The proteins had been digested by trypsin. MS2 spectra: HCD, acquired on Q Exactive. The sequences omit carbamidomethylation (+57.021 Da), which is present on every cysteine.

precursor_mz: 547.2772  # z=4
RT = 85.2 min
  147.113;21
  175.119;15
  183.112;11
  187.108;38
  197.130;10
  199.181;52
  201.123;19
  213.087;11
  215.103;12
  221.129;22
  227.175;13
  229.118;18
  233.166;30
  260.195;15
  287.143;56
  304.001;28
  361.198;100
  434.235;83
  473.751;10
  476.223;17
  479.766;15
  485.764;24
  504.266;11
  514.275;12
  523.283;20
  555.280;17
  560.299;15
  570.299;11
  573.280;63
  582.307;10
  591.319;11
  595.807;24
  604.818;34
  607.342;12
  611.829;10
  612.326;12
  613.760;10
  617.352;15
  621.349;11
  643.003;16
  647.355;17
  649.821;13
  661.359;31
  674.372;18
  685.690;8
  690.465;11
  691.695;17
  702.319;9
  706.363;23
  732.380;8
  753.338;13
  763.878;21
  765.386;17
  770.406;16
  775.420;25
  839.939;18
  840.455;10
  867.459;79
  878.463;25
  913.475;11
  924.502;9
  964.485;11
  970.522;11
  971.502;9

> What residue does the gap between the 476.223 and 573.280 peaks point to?
gap=97.057; residue=proline (P); residue mass=97.053

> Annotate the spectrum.
- 361.198: y2
- 573.280: y4
- 287.143: y4++
- 604.818: b10++
- 661.359: b11++
- 595.807: b10-H2O++
- 523.283: b9++
- 476.223: y3
- 479.766: b8++
- 175.119: y1
- 514.275: b9-H2O++
- 197.130: b2
- 702.319: y5

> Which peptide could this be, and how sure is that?
VPLLHNFHSYLYEPDWR
Conf.: 0.99

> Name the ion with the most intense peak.
At m/z 361.198 the ion is y2, which denotes the last 2 residues (WR), charge 1+.